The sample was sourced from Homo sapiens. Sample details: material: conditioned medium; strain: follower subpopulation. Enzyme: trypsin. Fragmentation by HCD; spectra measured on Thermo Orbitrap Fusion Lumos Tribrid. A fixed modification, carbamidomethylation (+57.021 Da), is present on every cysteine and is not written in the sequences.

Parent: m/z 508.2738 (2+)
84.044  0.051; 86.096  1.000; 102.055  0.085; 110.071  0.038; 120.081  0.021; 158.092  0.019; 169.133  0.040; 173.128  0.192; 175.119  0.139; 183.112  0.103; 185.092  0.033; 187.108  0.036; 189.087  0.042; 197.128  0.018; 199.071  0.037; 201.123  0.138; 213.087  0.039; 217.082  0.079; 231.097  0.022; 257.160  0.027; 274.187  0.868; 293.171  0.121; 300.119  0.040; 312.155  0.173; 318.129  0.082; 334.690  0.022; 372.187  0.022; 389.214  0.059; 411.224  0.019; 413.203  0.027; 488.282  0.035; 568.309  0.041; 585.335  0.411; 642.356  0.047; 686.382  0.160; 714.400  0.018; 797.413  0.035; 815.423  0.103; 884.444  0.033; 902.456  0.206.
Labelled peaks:
- imm. E-H2O, 84.044
- imm. L/I, 86.096
- imm. E, 102.055
- y1-NH3, 158.092
- internal PV-CO, 169.133
- a2, 173.128
- y1, 175.119
- b2-H2O, 183.112
- internal SE-CO, 189.087
- internal PV, 197.128
- internal SE-H2O, 199.071
- b2, 201.123
- internal ET-H2O, 213.087
- internal SE, 217.082
- internal ET, 231.097
- y2-NH3, 257.160
- y2, 274.187
- y5++, 293.171
- internal SET-H2O, 300.119
- b3-H2O, 312.155
- internal SET, 318.129
- y6-H2O++, 334.690
- y3-NH3, 372.187
- y3, 389.214
- internal PVDV, 411.224
- b4-H2O, 413.203
- y4, 488.282
- y5-NH3, 568.309
- y5, 585.335
- y6, 686.382
- y7-H2O, 797.413
- y7, 815.423
- y8-H2O, 884.444
- y8, 902.456
Putative peptide: ISETPVDVR (prob. 99%)
Mods: none
Formula: C43H74N12O16
Monoisotopic mass: 1014.5346 Da
Precursor error: -1.5 ppm
Intensity explained: 96%
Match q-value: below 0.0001
From protein: Amyloid beta precursor like protein 2 (APLP2, Q06481)
Taxon: Homo sapiens
Termini: one end was not made by the enzyme
Stretches of unproven order: none